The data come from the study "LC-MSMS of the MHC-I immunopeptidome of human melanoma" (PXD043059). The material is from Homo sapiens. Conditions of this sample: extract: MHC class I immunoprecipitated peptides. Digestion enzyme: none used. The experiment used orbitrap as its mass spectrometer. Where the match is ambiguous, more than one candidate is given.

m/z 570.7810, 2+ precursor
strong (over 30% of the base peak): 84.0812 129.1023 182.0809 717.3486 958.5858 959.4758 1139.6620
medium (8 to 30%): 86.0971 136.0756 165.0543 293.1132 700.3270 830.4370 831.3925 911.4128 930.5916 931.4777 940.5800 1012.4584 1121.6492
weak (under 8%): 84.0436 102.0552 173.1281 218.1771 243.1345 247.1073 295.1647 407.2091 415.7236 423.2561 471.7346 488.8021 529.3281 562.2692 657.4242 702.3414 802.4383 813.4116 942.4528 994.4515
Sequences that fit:
  KTERSDLEY (99%)
Molecular formula: C48H77N13O19; Monoisotopic mass: 1139.5459 Da; Protein: Citron Rho-interacting kinase (CIT, O14578); Protein positions: 1188-1196; Organism: Homo sapiens; Precursor neutral mass: 1139.547 Da; Residues whose order the peaks leave open: E3-D6
Fragment assignments:
* 959.48 = b8
* 84.08 = immonium K-NH3
* 717.35 = b6
* 182.08 = y1
* 1012.46 = y8
* 136.08 = immonium Y
* 293.11 = y2-H2O
* 700.33 = b6-NH3
* 86.10 = immonium L/I
* 830.44 = b7
* 911.41 = y7
* 102.06 = immonium E
* 802.44 = a7
* 813.41 = b7-NH3
* 471.73 = b8-NH3++
* 994.45 = y8-H2O
* 84.04 = immonium E-H2O
* 562.27 = parent-NH3++
* 942.45 = b8-NH3
* 415.72 = b7++
* 243.13 = internal LE
* 407.21 = b7-NH3++